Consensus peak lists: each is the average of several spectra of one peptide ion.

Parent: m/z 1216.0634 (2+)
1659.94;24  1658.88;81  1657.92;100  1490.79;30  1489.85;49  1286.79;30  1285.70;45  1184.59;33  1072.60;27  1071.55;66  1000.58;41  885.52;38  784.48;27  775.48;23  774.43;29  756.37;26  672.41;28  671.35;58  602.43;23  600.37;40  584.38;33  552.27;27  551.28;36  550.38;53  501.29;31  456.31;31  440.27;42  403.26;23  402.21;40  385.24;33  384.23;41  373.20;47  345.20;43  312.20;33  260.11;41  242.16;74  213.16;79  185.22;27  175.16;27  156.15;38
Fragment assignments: 156.15 is y(1); 213.16 is y(2); 312.20 is y(3); 440.27 is y(5); 600.37 is y(6); 671.35 is y(7); 784.48 is y(8); 885.52 is y(9); 1000.58 is y(10); 1071.55 is y(11); 1184.59 is y(12); 1285.70 is y(13); 1489.85 is y(15); 1657.92 is y(17); 260.11 is b(3); 373.20 is b(4); 501.29 is b(5); 602.43 is b(6); 774.43 is b(8); 185.22 is b(2)-H2O; 242.16 is b(3)-H2O; 584.38 is b(6)-H2O; 756.37 is b(8)-H2O; 175.16 is a(2); 345.20 is a(4); 672.41 is y(7) isotope; 1072.60 is y(11) isotope; 1286.79 is y(13) isotope; 1490.79 is y(15) isotope; 1658.88 is y(17) isotope
Match: DSGLQTGDPAGFTLADTLAC[+57.0215]GAVGH
How sure: 99%
Mods: carbamidomethylation on C20; Chemical formula: C102H159N29O38S; Calculated mass: 2430.1122 Da; Matched intensity: 80%; Bonds covered: 18 of 24; Stretches of unproven order: D1-G3, G7-D8, P9-A10, G11-F12, G21-A22

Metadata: Material from Zea mays was analysed. Fragmentation used: HCD. Fragment tolerance: 0.5 m/z.